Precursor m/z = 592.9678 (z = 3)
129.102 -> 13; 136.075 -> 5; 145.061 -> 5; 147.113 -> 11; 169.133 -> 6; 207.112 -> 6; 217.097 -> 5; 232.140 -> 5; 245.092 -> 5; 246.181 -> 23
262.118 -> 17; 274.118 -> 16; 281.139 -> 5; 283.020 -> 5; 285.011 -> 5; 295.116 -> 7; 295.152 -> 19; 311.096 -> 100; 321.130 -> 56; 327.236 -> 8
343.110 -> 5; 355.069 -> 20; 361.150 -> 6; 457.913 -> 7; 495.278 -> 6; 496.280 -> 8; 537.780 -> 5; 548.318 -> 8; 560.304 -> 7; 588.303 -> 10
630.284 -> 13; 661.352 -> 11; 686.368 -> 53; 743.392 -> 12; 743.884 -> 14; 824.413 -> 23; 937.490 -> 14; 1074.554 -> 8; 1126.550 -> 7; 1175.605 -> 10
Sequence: GSFNPVTHIYTAQDVK (99%)
Molecular formula: C80H121N21O25
Monoisotopic mass: 1775.8842 Da
Intensity explained: 41%
Backbone bonds with an ion: 11 of 15
Protein: Beta-hexosaminidase subunit alpha (Hexa, P29416)
Residues: 225-240
Observed mass: 1775.882 Da
What each peak is: 147.113: y1 +K; 246.181: y2 +V; 560.304: y5 +AQD; 661.352: y6 +T; 824.413: y7 +Y; 937.490: y8 +I; 1074.554: y9 +H; 537.780: y9^2+; 1175.605: y10 +T; 588.303: y10^2+; 686.368: y12^2+ +PV; 743.392: y13^2+ +N; 145.061: b2 +GS; 129.102: y1-H2O; 274.118: b3-H2O; 548.318: internal-PVTHI; 136.075: Imm-Y

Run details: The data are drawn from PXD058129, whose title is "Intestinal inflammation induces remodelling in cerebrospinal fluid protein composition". The sample was sourced from Mus musculus. Sample details: material: cerebrospinal fluid; extract: ENRICH-iST bead enrichment. Digestion of the proteins employed trypsin. Which instrument? Q Exactive.